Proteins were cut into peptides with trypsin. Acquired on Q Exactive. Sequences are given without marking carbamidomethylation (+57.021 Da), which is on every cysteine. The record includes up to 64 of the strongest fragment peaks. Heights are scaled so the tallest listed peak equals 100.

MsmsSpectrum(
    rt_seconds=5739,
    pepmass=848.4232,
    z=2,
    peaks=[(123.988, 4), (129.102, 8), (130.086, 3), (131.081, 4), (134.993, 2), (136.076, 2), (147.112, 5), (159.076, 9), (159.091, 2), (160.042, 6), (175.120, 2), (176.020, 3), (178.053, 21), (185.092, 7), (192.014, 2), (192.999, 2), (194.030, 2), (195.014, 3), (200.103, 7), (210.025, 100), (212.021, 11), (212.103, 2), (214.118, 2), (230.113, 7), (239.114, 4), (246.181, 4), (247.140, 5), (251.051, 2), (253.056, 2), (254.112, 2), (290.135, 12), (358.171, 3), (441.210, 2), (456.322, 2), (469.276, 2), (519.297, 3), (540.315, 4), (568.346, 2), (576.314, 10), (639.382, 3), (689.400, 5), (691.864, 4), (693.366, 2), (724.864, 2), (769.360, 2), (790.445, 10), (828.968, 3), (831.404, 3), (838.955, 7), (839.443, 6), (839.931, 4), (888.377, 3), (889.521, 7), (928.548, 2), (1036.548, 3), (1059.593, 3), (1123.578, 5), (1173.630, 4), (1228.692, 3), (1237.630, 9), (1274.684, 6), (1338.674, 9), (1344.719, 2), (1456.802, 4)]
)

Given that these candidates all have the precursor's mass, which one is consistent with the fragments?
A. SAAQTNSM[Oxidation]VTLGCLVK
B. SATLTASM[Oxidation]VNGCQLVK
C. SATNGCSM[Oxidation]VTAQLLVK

The answer is A. Matched b and y ions by option: 14 for A, 3 for B and 3 for C.

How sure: very strong, 99%
Peak assignments: 129.102: y1-H2O+, 130.086: y1-NH3+, 131.081: a2+, 147.112: y1+, 159.076: b2+, 212.103: b3-H2O+, 230.113: b3+, 246.181: y2+, 358.171: b4+, 441.210: b5-H2O+, 519.297: y4+, 576.314: y5+, 689.400: y6+, 724.864: y13-H2O++, 790.445: y7+, 888.377: b9-H2O+, 889.521: y8+, 1036.548: y9+, 1123.578: y10+, 1173.630: y11-CH4SO+, 1237.630: y11+, 1338.674: y12+